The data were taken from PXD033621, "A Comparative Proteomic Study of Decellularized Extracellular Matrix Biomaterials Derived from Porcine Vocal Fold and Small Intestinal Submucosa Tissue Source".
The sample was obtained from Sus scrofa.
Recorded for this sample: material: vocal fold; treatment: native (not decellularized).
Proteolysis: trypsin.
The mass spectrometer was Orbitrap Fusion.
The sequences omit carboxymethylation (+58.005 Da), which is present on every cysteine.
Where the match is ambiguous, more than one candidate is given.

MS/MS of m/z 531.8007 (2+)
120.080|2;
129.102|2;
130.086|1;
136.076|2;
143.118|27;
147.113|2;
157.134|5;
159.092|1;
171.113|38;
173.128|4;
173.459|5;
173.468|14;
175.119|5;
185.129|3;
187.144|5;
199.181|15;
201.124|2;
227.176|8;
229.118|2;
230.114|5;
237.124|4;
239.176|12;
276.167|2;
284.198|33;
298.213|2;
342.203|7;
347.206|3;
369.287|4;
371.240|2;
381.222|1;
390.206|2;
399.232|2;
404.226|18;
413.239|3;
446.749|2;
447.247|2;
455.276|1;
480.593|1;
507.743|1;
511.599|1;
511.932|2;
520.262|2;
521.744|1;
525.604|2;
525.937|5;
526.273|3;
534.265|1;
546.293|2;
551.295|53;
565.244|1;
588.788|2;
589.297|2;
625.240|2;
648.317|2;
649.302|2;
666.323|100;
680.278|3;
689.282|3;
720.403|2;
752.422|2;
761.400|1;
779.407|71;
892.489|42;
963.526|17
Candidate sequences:
* VALLDFGATR (confidence 99%)
Modifications: none
Molecular formula: C48H79N13O14
Monoisotopic mass: 1061.5869 Da
Precursor mass error: -0.1 ppm
Matched intensity: 82%
Bonds covered: 9 of 9
Identified fragments:
666.323: y6
779.407: y7
551.295: y5
892.489: y8
171.113: b2
284.198: b3
143.118: a2
404.226: y4
963.526: y9
199.181: int LL-CO
227.176: int LL
342.203: int LLD
157.134: int AL-CO
175.119: y1
230.114: int GAT
185.129: int AL
347.206: y3
413.239: int ALLD
298.213: int ALL
229.118: int LD
201.124: int LD-CO
447.247: y8(2+) iso1
120.080: imm. F
276.167: y2
446.749: y8(2+)
648.317: y6-H2O
390.206: y7(2+)
761.400: y7-H2O
534.265: y5-NH3